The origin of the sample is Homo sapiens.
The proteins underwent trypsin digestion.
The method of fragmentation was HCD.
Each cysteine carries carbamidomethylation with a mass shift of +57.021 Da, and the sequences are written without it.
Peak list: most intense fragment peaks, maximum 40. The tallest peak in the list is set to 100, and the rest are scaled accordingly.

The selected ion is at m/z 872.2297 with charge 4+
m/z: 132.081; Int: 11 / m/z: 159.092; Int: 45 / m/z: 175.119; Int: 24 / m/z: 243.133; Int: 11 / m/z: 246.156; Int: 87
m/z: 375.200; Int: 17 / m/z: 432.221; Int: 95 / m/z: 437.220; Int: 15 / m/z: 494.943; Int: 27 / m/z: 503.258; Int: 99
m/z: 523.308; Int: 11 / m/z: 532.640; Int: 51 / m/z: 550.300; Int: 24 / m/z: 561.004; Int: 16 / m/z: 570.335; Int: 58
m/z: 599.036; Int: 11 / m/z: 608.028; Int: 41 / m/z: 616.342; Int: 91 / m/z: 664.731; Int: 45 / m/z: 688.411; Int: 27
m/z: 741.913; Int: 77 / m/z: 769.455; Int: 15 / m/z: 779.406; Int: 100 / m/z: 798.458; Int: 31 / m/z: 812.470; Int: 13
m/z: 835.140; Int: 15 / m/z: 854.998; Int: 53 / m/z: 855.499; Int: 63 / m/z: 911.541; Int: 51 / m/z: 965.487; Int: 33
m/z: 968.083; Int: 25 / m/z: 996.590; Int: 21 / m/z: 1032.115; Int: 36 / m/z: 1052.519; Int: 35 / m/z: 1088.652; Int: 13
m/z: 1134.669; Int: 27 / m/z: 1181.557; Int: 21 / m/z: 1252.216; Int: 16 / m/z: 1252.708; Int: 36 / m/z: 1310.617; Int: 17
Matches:
- ALDHITTLLRPGGHLLLIGALEESWYLAGEAR | 0.99
Calculated monoisotopic mass: 3484.8831 Da
Error: +1.9 ppm
Explained intensity: 93%
Backbone bonds with an ion: 21 of 31
Source protein: Phenylethanolamine N-methyltransferase (PNMT, P11086)
Position in protein: 197-228
Organism: Homo sapiens
Observed mass: 3484.890 Da
Identified fragments:
m/z: 132.081; Int: 11 = ? / m/z: 159.092; Int: 45 = immonium W / m/z: 175.119; Int: 24 = y1+ / m/z: 243.133; Int: 11 = int. LE / m/z: 246.156; Int: 87 = y2+
m/z: 375.200; Int: 17 = y3+ / m/z: 432.221; Int: 95 = y4+ / m/z: 437.220; Int: 15 = b4+ / m/z: 494.943; Int: 27 = b14+++ / m/z: 503.258; Int: 99 = y5+
m/z: 523.308; Int: 11 = ? / m/z: 532.640; Int: 51 = b15+++ / m/z: 550.300; Int: 24 = b5+ / m/z: 561.004; Int: 16 = ? / m/z: 570.335; Int: 58 = b16+++
m/z: 599.036; Int: 11 = ? / m/z: 608.028; Int: 41 = b17+++ / m/z: 616.342; Int: 91 = y6+ / m/z: 664.731; Int: 45 = b19+++ / m/z: 688.411; Int: 27 = b20+++
m/z: 741.913; Int: 77 = b14++ / m/z: 769.455; Int: 15 = ? / m/z: 779.406; Int: 100 = y7+ / m/z: 798.458; Int: 31 = b15++ / m/z: 812.470; Int: 13 = ?
m/z: 835.140; Int: 15 = ? / m/z: 854.998; Int: 53 = b16++ / m/z: 855.499; Int: 63 = b16++ isotope / m/z: 911.541; Int: 51 = b17++ / m/z: 965.487; Int: 33 = y8+
m/z: 968.083; Int: 25 = b18++ / m/z: 996.590; Int: 21 = b19++ / m/z: 1032.115; Int: 36 = b20++ / m/z: 1052.519; Int: 35 = y9+ / m/z: 1088.652; Int: 13 = b21++
m/z: 1134.669; Int: 27 = b10+ / m/z: 1181.557; Int: 21 = y10+ / m/z: 1252.216; Int: 16 = b24-H2O++ / m/z: 1252.708; Int: 36 = b24-NH3++ / m/z: 1310.617; Int: 17 = ?